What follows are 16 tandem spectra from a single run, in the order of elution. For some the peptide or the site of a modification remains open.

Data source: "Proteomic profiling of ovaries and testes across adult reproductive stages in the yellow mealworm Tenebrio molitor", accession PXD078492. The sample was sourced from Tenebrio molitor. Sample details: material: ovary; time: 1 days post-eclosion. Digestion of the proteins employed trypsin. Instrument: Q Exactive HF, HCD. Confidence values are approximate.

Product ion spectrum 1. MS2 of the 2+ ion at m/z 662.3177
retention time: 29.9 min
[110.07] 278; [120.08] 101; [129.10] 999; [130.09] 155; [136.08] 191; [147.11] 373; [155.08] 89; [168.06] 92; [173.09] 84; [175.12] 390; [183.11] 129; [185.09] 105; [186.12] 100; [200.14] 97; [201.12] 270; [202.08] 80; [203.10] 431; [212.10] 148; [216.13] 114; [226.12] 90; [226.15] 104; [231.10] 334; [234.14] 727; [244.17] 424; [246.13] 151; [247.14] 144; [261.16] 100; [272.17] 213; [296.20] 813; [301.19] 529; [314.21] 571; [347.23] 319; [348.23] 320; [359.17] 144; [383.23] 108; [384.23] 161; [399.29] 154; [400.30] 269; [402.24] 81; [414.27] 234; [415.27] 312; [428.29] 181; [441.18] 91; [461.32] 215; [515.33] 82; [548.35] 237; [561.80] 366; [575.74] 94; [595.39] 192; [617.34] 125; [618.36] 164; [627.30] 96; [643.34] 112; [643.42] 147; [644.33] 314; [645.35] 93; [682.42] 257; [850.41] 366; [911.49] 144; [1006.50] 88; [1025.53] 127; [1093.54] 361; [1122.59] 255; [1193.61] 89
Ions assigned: y1-H2O = 129.10, y1-NH3 = 130.09, y1 = 147.11, a2 = 203.10, b2 = 231.10, y7 = 850.41, y9 = 1006.50, y10 = 1093.54
Shortlist:
  TESGVSE[+57.0215]ESLTK: very low
  TESGVSEE[+57.0215]SLTK: very low
The doubt is over which residue is modified.

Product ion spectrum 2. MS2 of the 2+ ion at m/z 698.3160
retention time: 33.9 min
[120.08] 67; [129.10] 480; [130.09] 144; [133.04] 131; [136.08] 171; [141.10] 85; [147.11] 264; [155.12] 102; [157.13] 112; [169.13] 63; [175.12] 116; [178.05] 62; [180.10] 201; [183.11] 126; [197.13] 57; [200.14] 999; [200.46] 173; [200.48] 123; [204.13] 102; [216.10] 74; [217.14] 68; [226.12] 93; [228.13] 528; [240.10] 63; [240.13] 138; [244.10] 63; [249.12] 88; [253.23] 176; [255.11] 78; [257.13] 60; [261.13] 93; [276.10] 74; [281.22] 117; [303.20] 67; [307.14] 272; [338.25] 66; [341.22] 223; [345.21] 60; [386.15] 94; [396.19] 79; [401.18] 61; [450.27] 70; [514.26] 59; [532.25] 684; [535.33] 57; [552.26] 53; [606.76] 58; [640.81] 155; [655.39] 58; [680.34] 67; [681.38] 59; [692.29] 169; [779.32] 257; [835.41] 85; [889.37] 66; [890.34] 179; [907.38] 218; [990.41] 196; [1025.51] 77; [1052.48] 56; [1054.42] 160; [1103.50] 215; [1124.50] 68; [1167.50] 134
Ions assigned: y1-H2O = 129.10, y1-NH3 = 130.09, imm(C(cam)) = 133.04, y1 = 147.11, a2 = 200.14, internal-QS = 216.10, internal-PQ = 226.12, b2 = 228.13, internal-LM[+15.9949] = 261.13, internal-M[+15.9949]Q = 276.10, y2 = 307.14, b3 = 341.22, internal-C[+57.0215]PQ = 386.15, y4 = 532.25, y5 = 692.29, y6 = 779.32, y7-H2O = 889.37, y7-NH3 = 890.34, y7 = 907.38, y8-CH4SO = 990.41, y8 = 1054.42, y9-CH4SO = 1103.50, y9 = 1167.50
Shortlist:
  NILM[+15.9949]QSC[+57.0215]PQC[+57.0215]K isolated at M+1: high
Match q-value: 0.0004

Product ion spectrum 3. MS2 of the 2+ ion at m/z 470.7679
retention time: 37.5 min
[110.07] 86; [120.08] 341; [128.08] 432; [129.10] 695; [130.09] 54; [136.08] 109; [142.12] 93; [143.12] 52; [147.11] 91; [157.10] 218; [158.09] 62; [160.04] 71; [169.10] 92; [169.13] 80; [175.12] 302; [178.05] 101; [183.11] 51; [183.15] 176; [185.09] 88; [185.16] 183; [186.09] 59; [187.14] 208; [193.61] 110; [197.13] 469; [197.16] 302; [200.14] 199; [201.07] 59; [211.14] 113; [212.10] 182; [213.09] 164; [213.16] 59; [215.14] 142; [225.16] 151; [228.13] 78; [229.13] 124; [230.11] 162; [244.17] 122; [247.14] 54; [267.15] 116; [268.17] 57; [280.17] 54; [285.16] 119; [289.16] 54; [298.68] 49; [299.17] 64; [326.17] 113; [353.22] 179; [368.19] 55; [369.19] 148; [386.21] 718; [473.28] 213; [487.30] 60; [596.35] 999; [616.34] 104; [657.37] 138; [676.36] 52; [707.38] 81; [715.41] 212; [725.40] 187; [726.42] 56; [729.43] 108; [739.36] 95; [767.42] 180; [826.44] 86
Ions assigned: y1-NH3 = 158.09, y1 = 175.12, a2 = 187.14, y4 2+ = 193.61, b2-H2O = 197.13, internal-PGG = 212.10, b2 = 215.14, internal-IPG = 268.17, y3 = 289.16, y6 2+ = 298.68, b3-H2O = 326.17, y4-NH3 = 369.19, y4 = 386.21, y6 = 596.35, y7-H2O = 707.38, y7 = 725.40, y8 = 826.44
Shortlist:
  LTEPIPGGR isolated at M+1: high
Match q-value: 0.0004; Protein: Uncharacterized protein (GEV33_009985, A0A8J6HDR4); Position in protein: 215-223; Organism: Tenebrio molitor

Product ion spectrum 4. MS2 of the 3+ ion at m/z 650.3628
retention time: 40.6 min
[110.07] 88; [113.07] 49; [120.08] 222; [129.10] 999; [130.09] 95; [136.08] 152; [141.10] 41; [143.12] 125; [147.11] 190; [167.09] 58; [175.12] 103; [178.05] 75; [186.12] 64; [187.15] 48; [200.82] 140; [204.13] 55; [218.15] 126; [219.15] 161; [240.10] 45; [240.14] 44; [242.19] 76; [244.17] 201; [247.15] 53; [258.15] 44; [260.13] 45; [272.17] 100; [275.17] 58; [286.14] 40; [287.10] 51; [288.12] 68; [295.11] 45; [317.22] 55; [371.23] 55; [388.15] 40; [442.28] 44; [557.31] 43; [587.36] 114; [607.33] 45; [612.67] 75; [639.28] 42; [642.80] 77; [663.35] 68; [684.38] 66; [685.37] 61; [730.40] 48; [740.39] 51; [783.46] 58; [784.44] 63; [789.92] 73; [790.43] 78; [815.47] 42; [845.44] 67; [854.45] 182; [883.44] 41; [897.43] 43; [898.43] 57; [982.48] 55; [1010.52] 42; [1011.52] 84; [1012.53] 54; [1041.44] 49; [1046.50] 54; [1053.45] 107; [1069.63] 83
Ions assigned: imm(H) = 110.07, y1-H2O = 129.10, y1-NH3 = 130.09, y1 = 147.11, y2 = 218.15, b2 = 242.19, y3 = 317.22, b3 = 371.23, y16 3+ = 612.67, y13 2+ = 740.39, y14 2+ = 789.92, y15-H2O 2+ = 845.44, y15 2+ = 854.45, y10 = 1069.63
Shortlist:
  LKEVSEH[+57.0215]PEKVDALVAK: very low
  LKEVSE[+57.0215]HPEKVDALVAK: very low
The doubt is over which residue is modified.

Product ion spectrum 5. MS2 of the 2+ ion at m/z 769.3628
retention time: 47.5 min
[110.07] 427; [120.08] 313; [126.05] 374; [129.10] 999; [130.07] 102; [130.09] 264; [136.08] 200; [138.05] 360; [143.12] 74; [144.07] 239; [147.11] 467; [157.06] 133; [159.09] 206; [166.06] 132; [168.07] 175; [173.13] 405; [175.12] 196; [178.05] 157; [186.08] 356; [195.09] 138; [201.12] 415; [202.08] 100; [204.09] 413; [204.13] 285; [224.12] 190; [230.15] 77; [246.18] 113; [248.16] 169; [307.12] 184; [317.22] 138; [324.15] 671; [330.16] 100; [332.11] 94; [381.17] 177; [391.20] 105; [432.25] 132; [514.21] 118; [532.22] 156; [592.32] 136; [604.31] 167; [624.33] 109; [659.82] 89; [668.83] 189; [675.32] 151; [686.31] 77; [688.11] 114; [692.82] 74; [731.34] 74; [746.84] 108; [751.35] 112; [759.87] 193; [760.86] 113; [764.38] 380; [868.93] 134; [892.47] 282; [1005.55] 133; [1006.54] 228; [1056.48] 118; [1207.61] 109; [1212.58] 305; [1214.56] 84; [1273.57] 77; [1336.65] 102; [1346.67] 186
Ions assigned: imm(H) = 110.07, imm(F) = 120.08, y1-H2O = 129.10, y1-NH3 = 130.09, y1 = 147.11, imm(W) = 159.09, y2-H2O = 230.15, y2 = 248.16, b2 = 324.15, internal-VTE = 330.16, internal-ESD = 332.11, b3 = 381.17, y5 = 624.33, y12 2+ = 675.32, b12-H2O 2+ = 686.31, y9 = 1056.48, y11 = 1212.58
Shortlist:
  WHGVTESDTFQTK isolated at M+2: high
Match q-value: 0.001; Protein: Spondin-1 (GEV33_013497, A0A8J6H6S7); Position in protein: 1619-1631; Organism: Tenebrio molitor

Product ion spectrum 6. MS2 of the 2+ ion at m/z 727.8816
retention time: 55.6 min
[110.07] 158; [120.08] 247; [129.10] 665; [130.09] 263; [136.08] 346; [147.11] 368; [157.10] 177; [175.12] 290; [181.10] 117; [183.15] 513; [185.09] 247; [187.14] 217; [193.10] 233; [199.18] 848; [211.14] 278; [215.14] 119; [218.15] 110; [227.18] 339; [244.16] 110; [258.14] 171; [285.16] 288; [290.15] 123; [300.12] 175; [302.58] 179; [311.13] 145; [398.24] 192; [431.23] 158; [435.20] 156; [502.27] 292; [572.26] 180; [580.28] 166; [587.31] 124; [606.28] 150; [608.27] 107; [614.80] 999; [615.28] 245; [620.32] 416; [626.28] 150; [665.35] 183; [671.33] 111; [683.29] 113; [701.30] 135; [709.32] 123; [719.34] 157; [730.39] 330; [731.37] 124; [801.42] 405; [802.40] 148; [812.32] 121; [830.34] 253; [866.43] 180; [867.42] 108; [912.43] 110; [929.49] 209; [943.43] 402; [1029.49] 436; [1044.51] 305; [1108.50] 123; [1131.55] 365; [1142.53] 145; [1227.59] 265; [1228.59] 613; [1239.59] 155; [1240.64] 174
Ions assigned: imm(H) = 110.07, y1-H2O = 129.10, y1-NH3 = 130.09, y1 = 147.11, a2 = 199.18, b2 = 227.18, y2-NH3 = 258.14, internal-LGN = 285.16, b4 = 398.24, y3 = 435.20, y4 = 572.26, y5-H2O = 683.29, y5 = 701.30, y6-H2O = 812.32, y6 = 830.34, y7 = 943.43, y10 = 1227.59, y10 iso1 = 1228.59
Shortlist:
  ILGNILEEHC[+57.0215]QK isolated at M+1: high
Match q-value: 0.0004

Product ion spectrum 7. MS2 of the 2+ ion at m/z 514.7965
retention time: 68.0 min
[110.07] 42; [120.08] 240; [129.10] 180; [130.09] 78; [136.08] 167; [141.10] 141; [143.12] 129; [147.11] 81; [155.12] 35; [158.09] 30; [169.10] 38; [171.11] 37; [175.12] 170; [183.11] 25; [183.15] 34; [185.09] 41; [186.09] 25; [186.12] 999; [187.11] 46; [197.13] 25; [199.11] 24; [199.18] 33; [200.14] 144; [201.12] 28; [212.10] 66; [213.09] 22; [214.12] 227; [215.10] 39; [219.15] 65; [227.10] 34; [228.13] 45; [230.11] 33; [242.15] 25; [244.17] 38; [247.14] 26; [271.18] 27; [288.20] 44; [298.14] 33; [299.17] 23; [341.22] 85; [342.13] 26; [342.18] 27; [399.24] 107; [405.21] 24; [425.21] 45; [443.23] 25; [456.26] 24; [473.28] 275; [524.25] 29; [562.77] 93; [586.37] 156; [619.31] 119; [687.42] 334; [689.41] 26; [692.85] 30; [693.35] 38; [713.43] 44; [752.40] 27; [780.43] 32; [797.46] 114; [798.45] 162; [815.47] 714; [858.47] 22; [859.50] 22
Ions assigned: internal-IG-CO = 143.12, y1-NH3 = 158.09, internal-IG = 171.11, y1 = 175.12, internal-GQ = 186.09, a2 = 186.12, internal-VQ-CO = 200.14, internal-QT-H2O = 212.10, b2 = 214.12, internal-VQ = 228.13, internal-QT = 230.11, internal-QL = 242.15, y2-NH3 = 271.18, y2 = 288.20, internal-IGQ = 299.17, b3 = 342.18, y3-NH3 = 399.24, b4-H2O = 425.21, b4 = 443.23, y4-NH3 = 456.26, y4 = 473.28, y5 = 586.37, y6 = 687.42, y7-H2O = 797.46, y7-NH3 = 798.45, y7 = 815.47
Shortlist:
  [+57.0215]-GVQTIGQLR: medium

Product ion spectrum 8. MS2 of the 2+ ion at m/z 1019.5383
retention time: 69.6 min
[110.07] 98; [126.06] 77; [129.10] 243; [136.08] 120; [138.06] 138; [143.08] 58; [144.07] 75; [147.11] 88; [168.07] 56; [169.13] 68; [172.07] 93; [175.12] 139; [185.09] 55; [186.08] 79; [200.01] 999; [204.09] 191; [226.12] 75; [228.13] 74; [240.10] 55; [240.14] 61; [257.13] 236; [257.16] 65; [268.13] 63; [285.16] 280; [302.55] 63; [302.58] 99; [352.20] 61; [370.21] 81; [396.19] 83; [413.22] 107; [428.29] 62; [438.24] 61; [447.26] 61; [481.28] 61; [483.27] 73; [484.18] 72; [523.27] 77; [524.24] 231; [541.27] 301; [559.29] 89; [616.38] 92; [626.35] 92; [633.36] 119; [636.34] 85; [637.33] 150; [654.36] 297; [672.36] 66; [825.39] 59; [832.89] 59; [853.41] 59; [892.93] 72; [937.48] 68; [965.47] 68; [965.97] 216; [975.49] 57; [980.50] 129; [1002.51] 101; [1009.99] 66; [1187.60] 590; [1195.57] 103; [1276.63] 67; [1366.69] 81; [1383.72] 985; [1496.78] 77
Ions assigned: y1-H2O = 129.10, y1 = 147.11, b2 = 172.07, internal-VGA = 228.13, internal-QQ = 257.13, a3 = 257.16, b3-NH3 = 268.13, b3 = 285.16, internal-IQQ = 370.21, b4-NH3 = 396.19, b4 = 413.22, y5 = 447.26, b5-H2O = 523.27, b5-NH3 = 524.24, b5 = 541.27, y7 = 633.36, b6-H2O = 636.34, b6-NH3 = 637.33, b6 = 654.36, y12 = 1187.60, y14-NH3 = 1366.69, y14 = 1383.72
Shortlist:
  NGIQQIPVPNQSQSVGATAK isolated at M+1: fairly high
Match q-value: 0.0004; Protein: Mannosyl-oligosaccharide glucosidase (GEV33_010447, A0A8J6LAN3); Position in protein: 1087-1106; Organism: Tenebrio molitor

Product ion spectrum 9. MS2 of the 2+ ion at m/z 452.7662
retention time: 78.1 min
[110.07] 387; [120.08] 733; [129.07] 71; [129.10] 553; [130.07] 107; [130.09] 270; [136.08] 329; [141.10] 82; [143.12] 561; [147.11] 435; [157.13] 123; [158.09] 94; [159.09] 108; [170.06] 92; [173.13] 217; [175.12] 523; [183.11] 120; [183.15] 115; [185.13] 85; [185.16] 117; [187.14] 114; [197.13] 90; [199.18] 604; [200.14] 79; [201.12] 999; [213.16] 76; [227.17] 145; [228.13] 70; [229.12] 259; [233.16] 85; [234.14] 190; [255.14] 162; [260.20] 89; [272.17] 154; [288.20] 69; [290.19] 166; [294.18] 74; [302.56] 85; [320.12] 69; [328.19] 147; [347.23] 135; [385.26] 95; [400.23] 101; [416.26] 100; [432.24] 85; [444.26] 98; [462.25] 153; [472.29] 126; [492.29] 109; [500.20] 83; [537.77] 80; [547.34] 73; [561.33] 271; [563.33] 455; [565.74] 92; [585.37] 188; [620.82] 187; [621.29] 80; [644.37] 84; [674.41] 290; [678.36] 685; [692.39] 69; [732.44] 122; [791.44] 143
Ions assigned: y1-H2O = 129.10, y1-NH3 = 130.09, y1 = 147.11, a2 = 201.12, b2 = 229.12, y2 = 234.14, internal-IVD = 328.19, y3 = 347.23, y4 = 462.25, y5 = 561.33, y6 = 674.41
Shortlist:
  DLIVDLSK isolated at M+2: high
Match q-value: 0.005

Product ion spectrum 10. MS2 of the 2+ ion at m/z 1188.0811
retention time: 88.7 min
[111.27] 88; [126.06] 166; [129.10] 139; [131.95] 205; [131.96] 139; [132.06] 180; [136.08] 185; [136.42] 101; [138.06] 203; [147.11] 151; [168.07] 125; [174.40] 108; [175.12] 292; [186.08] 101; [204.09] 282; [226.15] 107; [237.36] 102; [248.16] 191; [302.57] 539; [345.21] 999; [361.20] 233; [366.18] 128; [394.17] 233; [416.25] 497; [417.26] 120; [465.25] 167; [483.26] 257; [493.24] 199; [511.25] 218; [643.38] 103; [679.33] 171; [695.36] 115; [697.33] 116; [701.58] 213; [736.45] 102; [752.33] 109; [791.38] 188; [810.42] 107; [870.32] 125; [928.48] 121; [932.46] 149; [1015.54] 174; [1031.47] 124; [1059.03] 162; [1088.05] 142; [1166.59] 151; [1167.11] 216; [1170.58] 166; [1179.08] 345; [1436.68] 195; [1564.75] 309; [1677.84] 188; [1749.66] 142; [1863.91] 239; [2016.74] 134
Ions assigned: y1-H2O = 129.10, imm(Y) = 136.08, y1 = 147.11, y2 = 248.16, y3 = 345.21, b5-H2O = 394.17, y4 = 416.25, a6 = 483.26, b6-H2O = 493.24, b6 = 511.25, y6 = 643.38, b7-H2O = 679.33, b7 = 697.33, b8 = 810.42, y15 2+ = 932.46, y9 = 1015.54, y18 2+ = 1059.03, prec-NH3 2+ = 1179.08, y13 = 1564.75, y14 = 1677.84, y15 = 1863.91
Shortlist:
  EAGPGVWIEYEQKEDQVAPTK isolated at M+1: high
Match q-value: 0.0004; Protein: N-acyl-aliphatic-L-amino acid amidohydrolase (GEV33_014350, A0A8J6H5G1); Position in protein: 608-628; Organism: Tenebrio molitor

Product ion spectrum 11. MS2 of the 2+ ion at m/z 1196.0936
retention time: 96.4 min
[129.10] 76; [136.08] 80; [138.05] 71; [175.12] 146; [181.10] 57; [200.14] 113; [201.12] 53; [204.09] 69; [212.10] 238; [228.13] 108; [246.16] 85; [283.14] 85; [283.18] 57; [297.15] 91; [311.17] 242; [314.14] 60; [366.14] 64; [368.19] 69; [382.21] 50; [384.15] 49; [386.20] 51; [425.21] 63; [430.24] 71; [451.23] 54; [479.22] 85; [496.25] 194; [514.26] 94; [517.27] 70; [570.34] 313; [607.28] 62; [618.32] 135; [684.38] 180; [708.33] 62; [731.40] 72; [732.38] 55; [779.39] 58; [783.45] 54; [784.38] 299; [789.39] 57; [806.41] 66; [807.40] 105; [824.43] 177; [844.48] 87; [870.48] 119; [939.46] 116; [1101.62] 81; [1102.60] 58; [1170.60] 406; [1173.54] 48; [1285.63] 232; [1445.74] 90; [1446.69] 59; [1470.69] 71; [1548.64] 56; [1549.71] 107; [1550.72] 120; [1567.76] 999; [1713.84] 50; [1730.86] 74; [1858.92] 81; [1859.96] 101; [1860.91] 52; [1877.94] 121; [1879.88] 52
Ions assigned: y1 = 175.12, internal-NI-CO = 200.14, b2 = 201.12, internal-PN = 212.10, internal-NI = 228.13, y2 = 246.16, internal-APN = 283.14, b3-H2O = 311.17, internal-QGGA = 314.14, b4-H2O = 368.19, internal-APNV = 382.21, b4 = 386.20, b5-H2O = 425.21, b6-H2O = 496.25, b6 = 514.26, y5 = 570.34, y6 = 684.38, b8-NH3 = 708.33, y7 = 783.45, y15 2+ = 784.38, b9-H2O = 806.41, b9-NH3 = 807.40, b9 = 824.43, y8 = 870.48, y18 2+ = 939.46, y11 = 1170.60, y12 = 1285.63, y14 = 1470.69, y15-NH3 = 1550.72, y15 = 1567.76, y18-NH3 = 1860.91, y18 = 1877.94
Shortlist:
  SLQGGAPNVPGQN[+0.9840]GGWSVNPNIAR: high
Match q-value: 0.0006

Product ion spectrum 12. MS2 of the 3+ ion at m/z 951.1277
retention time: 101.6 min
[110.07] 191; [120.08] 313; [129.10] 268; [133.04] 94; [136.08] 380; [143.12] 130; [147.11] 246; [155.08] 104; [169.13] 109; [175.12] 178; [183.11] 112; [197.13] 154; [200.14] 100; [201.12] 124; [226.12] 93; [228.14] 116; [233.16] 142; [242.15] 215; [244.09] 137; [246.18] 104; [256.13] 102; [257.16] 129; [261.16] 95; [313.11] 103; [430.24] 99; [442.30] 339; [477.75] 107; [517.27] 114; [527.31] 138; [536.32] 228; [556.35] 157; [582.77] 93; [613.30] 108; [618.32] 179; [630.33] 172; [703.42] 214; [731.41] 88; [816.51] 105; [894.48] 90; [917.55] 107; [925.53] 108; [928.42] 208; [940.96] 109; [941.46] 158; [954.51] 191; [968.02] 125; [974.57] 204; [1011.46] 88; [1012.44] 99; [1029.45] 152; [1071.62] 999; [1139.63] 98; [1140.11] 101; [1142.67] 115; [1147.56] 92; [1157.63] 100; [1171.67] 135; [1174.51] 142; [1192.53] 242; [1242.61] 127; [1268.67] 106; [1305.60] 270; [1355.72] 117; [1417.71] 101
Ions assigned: imm(H) = 110.07, imm(F) = 120.08, y1-H2O = 129.10, imm(C(cam)) = 133.04, imm(Y) = 136.08, y1 = 147.11, internal-PG = 155.08, internal-PV-CO = 169.13, internal-PV = 197.13, internal-LN-CO = 200.14, internal-APG = 226.12, internal-LN = 228.14, a2 = 233.16, internal-IQ = 242.15, internal-QD = 244.09, y2 = 246.18, internal-PGT = 256.13, b2 = 261.16, y4 = 442.30, y10-H2O 2+ = 527.31, y10 2+ = 536.32, y5 = 556.35, internal-PGTLFN = 630.33, y6 = 703.42, y7 = 816.51, y8 = 917.55, b8 = 928.42, y9 = 974.57, b9-H2O = 1011.46, b9-NH3 = 1012.44, b9 = 1029.45, y10 = 1071.62, y11 = 1142.67, b10-H2O = 1174.51, b10 = 1192.53, b11 = 1305.60, y13 = 1417.71
Shortlist:
  FLNC[+57.0215]AHGQTYIQDC[+57.0215]APGTLFNPVVK isolated at M+1: high
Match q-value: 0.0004

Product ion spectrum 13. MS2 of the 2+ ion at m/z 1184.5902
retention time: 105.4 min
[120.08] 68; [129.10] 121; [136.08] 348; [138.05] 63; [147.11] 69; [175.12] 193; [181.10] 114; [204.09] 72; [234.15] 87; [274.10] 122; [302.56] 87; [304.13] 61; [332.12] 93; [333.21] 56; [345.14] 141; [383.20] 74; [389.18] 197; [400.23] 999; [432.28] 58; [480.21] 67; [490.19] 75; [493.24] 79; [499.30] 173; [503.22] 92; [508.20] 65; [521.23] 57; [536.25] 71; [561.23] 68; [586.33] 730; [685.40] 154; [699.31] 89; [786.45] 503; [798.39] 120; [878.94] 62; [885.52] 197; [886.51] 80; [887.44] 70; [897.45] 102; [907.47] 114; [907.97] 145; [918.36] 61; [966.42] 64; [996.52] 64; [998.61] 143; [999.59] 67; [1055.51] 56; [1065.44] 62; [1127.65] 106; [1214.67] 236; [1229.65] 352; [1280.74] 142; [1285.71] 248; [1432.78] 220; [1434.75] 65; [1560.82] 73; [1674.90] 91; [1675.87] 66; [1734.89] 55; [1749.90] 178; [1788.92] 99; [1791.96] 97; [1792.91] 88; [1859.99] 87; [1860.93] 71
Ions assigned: imm(F) = 120.08, imm(Y) = 136.08, y1 = 175.12, b3 = 274.10, b4 = 345.14, y3-NH3 = 383.20, y3 = 400.23, a5 = 480.21, b5-H2O = 490.19, y4 = 499.30, b5 = 508.20, b6-H2O = 561.23, y5 = 586.33, y6 = 685.40, y7 = 786.45, y8 = 885.52, b9-NH3 = 918.36, y9 = 998.61, b10-NH3 = 1065.44, y10 = 1127.65, y11 = 1214.67, y12 = 1285.71, y13 = 1432.78, y14 = 1560.82, y15 = 1674.90, y16 = 1788.92
Shortlist:
  SADAYANNQFASELVTVSVPQR isolated at M+1: high
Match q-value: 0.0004; Protein: acetyl-CoA C-acetyltransferase (GEV33_013889, A0A8J6H6D4); Position in protein: 206-227; Organism: Tenebrio molitor

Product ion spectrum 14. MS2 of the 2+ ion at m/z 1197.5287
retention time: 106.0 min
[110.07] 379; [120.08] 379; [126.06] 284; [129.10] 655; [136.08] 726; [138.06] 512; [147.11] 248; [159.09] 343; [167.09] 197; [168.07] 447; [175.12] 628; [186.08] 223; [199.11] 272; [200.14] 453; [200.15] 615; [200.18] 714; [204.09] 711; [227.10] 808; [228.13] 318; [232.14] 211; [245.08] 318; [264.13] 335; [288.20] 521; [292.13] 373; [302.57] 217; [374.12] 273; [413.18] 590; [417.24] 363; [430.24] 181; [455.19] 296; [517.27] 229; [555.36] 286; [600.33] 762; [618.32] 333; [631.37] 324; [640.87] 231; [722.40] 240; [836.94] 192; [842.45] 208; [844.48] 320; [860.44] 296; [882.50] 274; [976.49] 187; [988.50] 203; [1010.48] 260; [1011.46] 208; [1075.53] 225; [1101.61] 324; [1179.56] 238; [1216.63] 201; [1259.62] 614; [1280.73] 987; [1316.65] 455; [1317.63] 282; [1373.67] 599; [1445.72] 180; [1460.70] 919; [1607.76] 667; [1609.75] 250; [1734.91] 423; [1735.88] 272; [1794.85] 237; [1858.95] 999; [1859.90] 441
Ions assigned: imm(F) = 120.08, imm(W) = 159.09, y1 = 175.12, b2 = 245.08, y2 = 288.20, internal-FSG = 292.13, b3 = 374.12, internal-PEW = 413.18, y3 = 417.24, y5 = 631.37, y7 = 860.44, y8 = 988.50, y18 2+ = 1010.48, y9 = 1075.53, y11 = 1259.62, y12 = 1316.65, y13 = 1373.67, y14 = 1460.70, y15 = 1607.76
Shortlist:
  DEEPEWFSGGPSSQNDTIELR isolated at M+1: high
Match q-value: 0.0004; Protein: GDP-Man:Man(3)GlcNAc(2)-PP-Dol alpha-1,2-mannosyltransferase (GEV33_013548, A0A8J6L7W3); Position in protein: 1289-1309; Organism: Tenebrio molitor

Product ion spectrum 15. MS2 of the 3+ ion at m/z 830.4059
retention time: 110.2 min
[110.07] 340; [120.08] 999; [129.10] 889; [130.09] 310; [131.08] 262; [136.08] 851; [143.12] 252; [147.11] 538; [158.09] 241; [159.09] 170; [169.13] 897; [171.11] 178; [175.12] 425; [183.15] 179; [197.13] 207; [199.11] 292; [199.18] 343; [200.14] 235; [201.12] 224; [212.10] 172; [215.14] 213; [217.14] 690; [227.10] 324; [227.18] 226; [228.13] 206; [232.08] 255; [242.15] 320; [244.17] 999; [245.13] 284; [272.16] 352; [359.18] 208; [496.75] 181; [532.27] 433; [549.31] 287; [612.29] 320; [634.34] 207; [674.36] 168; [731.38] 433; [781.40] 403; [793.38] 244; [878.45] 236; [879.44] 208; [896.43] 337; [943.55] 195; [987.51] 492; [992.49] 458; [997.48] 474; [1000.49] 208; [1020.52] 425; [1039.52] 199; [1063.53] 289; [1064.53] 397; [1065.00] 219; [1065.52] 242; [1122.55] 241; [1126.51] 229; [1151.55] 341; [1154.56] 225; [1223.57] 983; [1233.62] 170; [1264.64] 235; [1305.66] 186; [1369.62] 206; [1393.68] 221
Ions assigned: imm(H) = 110.07, imm(F) = 120.08, y1-NH3 = 158.09, y1 = 175.12, a2 = 217.14, b2 = 245.13, b3 = 359.18, y10 2+ = 612.29, y5 = 634.34, y6 = 781.40, y7 = 896.43, y8 = 997.48, y9 = 1126.51, b10 = 1151.55, y10 = 1223.57, b11 = 1264.64, y12 = 1393.68
Shortlist:
  LMNLDQEHLGIPETDFSC[+57.0215]VIR isolated at M+2: high
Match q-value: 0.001; Protein: DNA sliding clamp PCNA (GEV33_011789, A0A8J6HB18); Position in protein: 1105-1125; Organism: Tenebrio molitor

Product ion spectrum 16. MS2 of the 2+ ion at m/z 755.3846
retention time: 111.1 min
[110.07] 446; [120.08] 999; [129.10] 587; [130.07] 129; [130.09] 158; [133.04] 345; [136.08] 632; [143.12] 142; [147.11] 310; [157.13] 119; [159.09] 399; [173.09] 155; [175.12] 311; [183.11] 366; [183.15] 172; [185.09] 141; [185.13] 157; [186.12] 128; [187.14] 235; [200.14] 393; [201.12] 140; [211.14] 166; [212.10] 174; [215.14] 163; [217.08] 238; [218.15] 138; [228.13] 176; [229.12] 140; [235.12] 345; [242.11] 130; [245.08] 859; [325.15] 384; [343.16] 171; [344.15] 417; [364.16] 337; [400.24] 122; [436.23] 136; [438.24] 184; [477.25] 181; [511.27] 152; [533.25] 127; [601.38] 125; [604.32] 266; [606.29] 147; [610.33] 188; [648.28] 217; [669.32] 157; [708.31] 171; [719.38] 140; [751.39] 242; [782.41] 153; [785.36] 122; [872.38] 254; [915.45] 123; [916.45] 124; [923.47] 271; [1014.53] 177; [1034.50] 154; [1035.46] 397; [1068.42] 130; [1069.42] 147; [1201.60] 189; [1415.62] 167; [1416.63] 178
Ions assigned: imm(F) = 120.08, y1-H2O = 129.10, y1-NH3 = 130.09, imm(C(cam)) = 133.04, y1 = 147.11, y2-H2O = 186.12, a2 = 217.08, b2 = 245.08, b3 = 344.15, y3 = 364.16, y4 = 477.25, y5 = 606.29, y6 = 719.38, y8 = 923.47, y9-NH3 = 1034.50
Shortlist:
  DEVLQGFLEIC[+57.0215]GK isolated at M+2: fairly high
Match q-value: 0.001; Protein: Saposin (GEV33_010019, A0A8J6HE80); Position in protein: 266-278; Organism: Tenebrio molitor